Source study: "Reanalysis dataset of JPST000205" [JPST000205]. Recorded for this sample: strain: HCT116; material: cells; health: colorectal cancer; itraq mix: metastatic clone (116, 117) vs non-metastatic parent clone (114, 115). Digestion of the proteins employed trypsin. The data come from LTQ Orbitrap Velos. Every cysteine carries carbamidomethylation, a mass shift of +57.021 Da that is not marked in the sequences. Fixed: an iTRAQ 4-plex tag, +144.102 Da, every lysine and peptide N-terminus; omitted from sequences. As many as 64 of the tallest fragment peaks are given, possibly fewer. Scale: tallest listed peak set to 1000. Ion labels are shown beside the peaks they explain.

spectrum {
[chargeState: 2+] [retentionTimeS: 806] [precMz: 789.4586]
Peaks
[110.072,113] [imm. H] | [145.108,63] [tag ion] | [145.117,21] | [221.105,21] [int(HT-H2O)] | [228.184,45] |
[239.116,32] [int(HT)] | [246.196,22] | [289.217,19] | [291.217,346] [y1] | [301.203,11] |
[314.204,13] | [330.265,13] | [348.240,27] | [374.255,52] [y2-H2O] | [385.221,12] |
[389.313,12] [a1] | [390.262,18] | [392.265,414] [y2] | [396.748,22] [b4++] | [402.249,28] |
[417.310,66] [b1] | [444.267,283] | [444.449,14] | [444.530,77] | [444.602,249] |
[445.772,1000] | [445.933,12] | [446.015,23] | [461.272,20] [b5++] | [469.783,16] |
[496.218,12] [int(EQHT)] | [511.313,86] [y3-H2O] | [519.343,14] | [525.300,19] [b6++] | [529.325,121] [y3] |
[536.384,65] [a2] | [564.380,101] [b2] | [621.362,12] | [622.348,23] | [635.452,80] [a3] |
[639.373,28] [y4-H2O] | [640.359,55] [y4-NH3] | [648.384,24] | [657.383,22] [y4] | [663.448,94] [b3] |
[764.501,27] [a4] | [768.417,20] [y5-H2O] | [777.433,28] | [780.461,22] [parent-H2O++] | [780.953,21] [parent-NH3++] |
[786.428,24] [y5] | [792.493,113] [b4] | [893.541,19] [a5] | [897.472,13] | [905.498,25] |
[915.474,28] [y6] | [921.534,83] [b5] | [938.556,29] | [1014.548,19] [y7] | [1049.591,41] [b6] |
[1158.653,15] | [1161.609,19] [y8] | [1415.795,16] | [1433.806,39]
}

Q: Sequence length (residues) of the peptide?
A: A total of 9 residues.

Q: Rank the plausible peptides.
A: KFVEEQHTK
Est. probability: 99%